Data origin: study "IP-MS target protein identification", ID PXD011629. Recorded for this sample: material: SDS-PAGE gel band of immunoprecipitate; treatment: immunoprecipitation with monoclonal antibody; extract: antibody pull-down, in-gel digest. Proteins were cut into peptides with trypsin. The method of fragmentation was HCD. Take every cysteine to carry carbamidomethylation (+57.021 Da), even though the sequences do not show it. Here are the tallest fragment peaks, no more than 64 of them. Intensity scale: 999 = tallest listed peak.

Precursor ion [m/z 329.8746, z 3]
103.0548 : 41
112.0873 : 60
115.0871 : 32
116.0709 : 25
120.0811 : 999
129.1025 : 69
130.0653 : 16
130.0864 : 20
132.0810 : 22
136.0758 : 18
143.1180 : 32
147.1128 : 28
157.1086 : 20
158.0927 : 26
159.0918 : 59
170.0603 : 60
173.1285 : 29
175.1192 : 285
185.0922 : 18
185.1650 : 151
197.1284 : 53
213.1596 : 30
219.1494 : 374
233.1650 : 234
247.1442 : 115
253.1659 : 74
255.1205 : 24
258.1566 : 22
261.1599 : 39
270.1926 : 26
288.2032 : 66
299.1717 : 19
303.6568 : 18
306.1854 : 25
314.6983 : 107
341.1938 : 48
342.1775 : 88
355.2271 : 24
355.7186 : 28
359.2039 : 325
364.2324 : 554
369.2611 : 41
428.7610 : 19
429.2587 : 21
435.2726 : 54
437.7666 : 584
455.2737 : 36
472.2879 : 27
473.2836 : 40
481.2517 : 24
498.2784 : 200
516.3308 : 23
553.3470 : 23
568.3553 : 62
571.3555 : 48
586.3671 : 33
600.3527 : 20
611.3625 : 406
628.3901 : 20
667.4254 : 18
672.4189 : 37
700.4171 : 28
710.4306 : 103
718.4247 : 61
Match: LFVIRPSR (confidence 99%)
Modifications: none; Precursor error: -0.6 ppm; Intensity explained: 80%; Bond coverage: 6 of 7; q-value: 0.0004; Organism: Homo sapiens; Neutral mass: 986.602 Da
Matched peaks: y1 = 175.1192 | y3 = 359.2039 | y4 2+ = 258.1566 | y5 = 628.3901 | y5 2+ = 314.6983 | y6 2+ = 364.2324 | y7 2+ = 437.7666 | b2 = 261.1599 | y1-H2O = 157.1086 | y1-NH3 = 158.0927 | y3-H2O = 341.1938 | y3-NH3 = 342.1775 | y4-NH3 = 498.2784 | y5-NH3 = 611.3625 | y5-NH3 2+ = 306.1854 | y6-NH3 = 710.4306 | y6-NH3 2+ = 355.7186 | y7-H2O 2+ = 428.7610 | b6-NH3 2+ = 355.2271 | a2 = 233.1650 | int PS = 185.0922 | int VI-CO = 185.1650 | int VI = 213.1596 | int FV-CO = 219.1494 | int FV = 247.1442 | int IR = 270.1926 | int VIR = 369.2611 | int FVIR = 516.3308 | R-NH3 immonium = 112.0873 | F immonium = 120.0811